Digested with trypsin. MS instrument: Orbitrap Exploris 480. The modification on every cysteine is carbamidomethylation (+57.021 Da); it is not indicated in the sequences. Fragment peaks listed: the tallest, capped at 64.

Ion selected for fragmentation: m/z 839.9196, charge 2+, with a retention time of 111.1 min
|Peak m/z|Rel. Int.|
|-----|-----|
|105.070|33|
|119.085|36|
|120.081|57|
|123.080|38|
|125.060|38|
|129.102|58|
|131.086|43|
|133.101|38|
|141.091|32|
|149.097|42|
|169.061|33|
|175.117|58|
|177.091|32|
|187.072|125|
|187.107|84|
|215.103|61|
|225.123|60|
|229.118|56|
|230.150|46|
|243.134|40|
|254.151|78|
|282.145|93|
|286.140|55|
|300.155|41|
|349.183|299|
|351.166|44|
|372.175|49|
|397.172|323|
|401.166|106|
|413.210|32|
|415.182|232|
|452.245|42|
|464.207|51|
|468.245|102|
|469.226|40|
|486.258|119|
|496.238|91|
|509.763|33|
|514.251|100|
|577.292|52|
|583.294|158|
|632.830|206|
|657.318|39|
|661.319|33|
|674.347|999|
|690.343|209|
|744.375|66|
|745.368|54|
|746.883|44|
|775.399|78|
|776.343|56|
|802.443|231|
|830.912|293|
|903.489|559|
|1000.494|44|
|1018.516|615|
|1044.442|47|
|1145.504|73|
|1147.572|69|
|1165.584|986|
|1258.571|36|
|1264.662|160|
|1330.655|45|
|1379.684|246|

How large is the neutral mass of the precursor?
The m/z less the proton mass (1.00728), all multiplied by 2, is 1677.825 Da.

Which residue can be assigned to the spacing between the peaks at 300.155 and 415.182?
The residue matching the gap of 115.027 is aspartate (D), residue mass 115.027.

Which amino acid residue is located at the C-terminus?
Residue: arginine (R).

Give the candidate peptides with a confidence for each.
{"EGIDVFDTKPLDSSR": "99%"}

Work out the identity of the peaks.
120.081 immonium F, 169.061 b(2)-18, 175.117 y(1), 187.072 b(2), 187.107 int. DV-28, 215.103 int. DV, 229.118 int. ID, 230.150 int. TK, 282.145 b(3)-18, 286.140 int. GID, 300.155 b(3), 349.183 y(3), 397.172 b(4)-18, 415.182 b(4), 452.245 y(8)^2, 464.207 y(4), 486.258 a(5), 496.238 b(5)-18, 509.763 y(9)^2, 514.251 b(5), 577.292 y(5), 583.294 y(10)^2, 632.830 y(11)^2, 657.318 y(6)-17, 661.319 b(6), 674.347 y(6), 690.343 y(12)^2, 746.883 y(13)^2, 775.399 y(14)^2, 776.343 b(7), 802.443 y(7), 830.912 precursor-18^2, 903.489 y(8), 1000.494 y(9)-18, 1018.516 y(9), 1147.572 y(10)-18, 1165.584 y(10), 1264.662 y(11), 1330.655 b(12), 1379.684 y(12)

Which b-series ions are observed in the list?
b2, b3, b4, b5, b6, b7 and b12.

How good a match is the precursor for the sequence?
Calculation gives m/z 839.9178, hence an error of +2.2 ppm.

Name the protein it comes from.
Cytochrome c oxidase subunit 4, mitochondrial (COX4, P04037), residues 76 to 90.

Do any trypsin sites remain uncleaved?
No, none.